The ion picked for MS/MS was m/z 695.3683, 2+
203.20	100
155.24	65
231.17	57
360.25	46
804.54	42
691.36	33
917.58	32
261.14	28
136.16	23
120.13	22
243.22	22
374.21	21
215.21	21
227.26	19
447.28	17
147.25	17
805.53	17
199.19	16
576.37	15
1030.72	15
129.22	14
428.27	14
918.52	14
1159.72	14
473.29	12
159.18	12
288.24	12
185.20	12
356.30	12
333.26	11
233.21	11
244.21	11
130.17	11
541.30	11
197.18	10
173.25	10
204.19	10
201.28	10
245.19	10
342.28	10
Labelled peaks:
147.25  y1
333.26  y3
447.28  y4
576.37  y5
691.36  y6
804.54  y7
917.58  y8
1030.72  y9
1159.72  y10
231.17  b2
360.25  b3
473.29  b4
129.22  y1-18
342.28  b3-18
203.20  a2
805.53  y7 iso1
918.52  y8 iso1
Candidate sequences:
- VMELLIDENSVK: 99%
Mods: none
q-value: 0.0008
Order taken from the database: V1-M2, S10-V11

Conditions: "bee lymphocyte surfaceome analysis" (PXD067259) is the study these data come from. Source organism: Apis mellifera. The sample: material: hemocytes; extract: cell-surface tryptic shaving peptides. The digesting enzyme was trypsin. Recorded with HCD fragmentation (instrument: Orbitrap Exploris 240). Fragments were measured at unit resolution, so match them within 0.5 m/z.